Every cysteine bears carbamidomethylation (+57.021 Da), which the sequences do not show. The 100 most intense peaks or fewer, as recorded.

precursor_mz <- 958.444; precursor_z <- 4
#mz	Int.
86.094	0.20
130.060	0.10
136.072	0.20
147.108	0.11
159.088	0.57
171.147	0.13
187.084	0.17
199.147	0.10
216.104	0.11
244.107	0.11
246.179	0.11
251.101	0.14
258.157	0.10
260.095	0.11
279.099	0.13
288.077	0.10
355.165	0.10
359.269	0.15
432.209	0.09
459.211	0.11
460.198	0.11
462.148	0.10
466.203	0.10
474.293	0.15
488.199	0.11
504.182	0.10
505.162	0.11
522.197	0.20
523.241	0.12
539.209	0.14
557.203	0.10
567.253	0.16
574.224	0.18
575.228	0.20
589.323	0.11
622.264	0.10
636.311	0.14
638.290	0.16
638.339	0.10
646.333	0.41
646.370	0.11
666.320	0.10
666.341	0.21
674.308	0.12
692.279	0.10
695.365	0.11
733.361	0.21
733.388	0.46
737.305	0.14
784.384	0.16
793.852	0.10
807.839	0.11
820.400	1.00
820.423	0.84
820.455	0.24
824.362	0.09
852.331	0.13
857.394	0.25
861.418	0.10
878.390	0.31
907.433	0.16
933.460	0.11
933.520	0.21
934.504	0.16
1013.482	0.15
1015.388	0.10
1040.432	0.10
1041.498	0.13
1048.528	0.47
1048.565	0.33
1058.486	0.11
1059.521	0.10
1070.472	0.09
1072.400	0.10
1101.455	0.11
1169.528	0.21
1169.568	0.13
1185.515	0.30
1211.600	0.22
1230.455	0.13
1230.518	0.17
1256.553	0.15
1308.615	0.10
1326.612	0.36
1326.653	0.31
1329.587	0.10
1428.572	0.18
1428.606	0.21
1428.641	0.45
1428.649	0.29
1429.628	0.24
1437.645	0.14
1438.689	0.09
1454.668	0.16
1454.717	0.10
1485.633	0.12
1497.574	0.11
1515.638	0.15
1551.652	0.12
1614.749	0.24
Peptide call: VVESNHPDYQSGDWVLGYSGWQDYDISSGDDLVK
Estimated probability: 99%
Modifications: none
Monoisotopic mass: 3829.7020 Da
Share of listed intensity explained: 30%
Bond coverage: 19 of 33
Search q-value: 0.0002
Species: Escherichia coli
Order not shown by the fragments: E3-H6, P7-D8, Y9-Q10, G12-D13, L16-W21, D25-I26, V33-K34
Ion assignments:
- 820.40: y8+
- 1048.53: y10+
- 646.33: y6+
- 1326.61: y12+
- 878.39: b8+
- 857.39: b15++
- 1211.60: y11+
- 733.36: y7+
- 1169.53: b10+
- 1428.61: b13+
- 86.09: L/I immonium
- 1454.67: y13+
- 474.29: y4+
- 1256.55: b11+
- 359.27: y3+
- 1437.65: y13-NH3+
- 171.15: a2+
- 246.18: y2+
- 589.32: y5+
- 807.84: b14++
- 1058.49: b19-H2O++
- 1308.62: y12-H2O+
- 199.15: b2+
- 666.32: b6+

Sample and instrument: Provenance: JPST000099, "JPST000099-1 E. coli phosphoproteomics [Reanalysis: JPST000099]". The sample comes from Escherichia coli. The sample: extract: phosphopeptide enrichment. Enzyme used for proteolysis: trypsin. Instrument | TripleTOF 5600.